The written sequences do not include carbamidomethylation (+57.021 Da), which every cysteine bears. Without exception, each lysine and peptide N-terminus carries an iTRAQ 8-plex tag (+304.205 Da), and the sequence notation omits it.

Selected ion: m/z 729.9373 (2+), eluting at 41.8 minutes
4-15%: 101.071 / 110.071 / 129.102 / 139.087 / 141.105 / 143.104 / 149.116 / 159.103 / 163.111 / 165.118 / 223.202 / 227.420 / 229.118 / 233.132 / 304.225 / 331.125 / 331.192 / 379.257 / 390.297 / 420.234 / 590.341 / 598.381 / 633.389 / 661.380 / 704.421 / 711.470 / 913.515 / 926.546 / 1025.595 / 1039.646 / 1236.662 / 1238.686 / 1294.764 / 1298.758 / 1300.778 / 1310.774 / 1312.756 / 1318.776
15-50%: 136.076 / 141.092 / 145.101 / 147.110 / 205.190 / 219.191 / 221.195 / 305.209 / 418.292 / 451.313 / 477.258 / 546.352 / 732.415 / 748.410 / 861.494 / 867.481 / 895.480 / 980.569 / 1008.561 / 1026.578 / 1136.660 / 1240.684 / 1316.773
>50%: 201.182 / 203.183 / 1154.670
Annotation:
451.313: y1
598.381: y2
711.470: y3
913.515: y5
418.292: b1
546.352: b2
633.389: b3
748.410: b4
861.494: b5
1008.561: b6
390.297: a1
980.569: a6
331.125: int. QSD
101.071: immonium Q
305.209: intact tag
Candidates, best first:
1) IQSDLFK, 99%
PTMs: only the fixed ones; Chemical formula: C53[13C]14H111N15[15N]2O18; Precursor mass error: -7.0 ppm; Matched intensity: 26%; Bond coverage: 6 of 6; Measured neutral mass: 1457.860 Da; Order taken from the database: none

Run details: The origin of the sample is Capra hircus. Sample conditions: strain: Anhui white goat; material: ovary; itraq mix: prepubertal and pubertal ovaries. The protease used was trypsin. Spectra from Q Exactive HF.